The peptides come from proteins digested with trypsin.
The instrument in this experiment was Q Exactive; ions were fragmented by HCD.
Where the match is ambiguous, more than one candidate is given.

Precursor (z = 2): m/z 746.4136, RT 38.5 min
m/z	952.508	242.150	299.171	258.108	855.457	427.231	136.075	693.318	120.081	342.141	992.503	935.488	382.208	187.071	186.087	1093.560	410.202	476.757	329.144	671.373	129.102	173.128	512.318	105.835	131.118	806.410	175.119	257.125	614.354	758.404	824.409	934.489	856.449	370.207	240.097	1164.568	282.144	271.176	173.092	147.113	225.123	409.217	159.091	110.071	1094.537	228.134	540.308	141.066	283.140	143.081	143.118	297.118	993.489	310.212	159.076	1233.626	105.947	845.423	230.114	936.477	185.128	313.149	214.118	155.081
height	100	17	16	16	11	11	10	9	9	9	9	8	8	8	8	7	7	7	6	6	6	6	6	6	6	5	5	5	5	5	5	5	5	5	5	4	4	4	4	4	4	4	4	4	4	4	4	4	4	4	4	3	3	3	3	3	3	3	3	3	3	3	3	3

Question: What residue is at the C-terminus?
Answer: Lysine, symbol K.

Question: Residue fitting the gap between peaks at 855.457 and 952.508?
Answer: The observed gap, 97.051, agrees with the residue mass of proline (P), 97.053.

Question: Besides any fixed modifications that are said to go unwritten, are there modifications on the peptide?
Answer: No, none to report.

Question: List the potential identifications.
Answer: LQQGIPPSGPAGELK
Confidence: 99%

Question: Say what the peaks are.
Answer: 952.508 [y(10)], 242.150 [b(2)], 299.171 [QGI internal], 258.108 [AGE internal], 855.457 [y(9)], 427.231 [b(4)], 935.488 [y(10)-NH3], 187.071 [GE internal], 186.087 [QG internal], 410.202 [b(4)-NH3], 476.757 [y(10)++], 671.373 [y(7)], 129.102 [y(1)-H2O], 512.318 [a(5)], 257.125 [QQ internal], 614.354 [y(6)], 758.404 [y(8)], 934.489 [y(10)-H2O], 370.207 [b(3)], 240.097 [AGE-H2O internal], 282.144 [PPS internal], 147.113 [y(1)], 225.123 [b(2)-NH3], 409.217 [b(4)-H2O], 540.308 [b(5)], 283.140 [GPAG internal], 159.076 [GE-CO internal], 313.149 [SGPA internal], 155.081 [GP internal]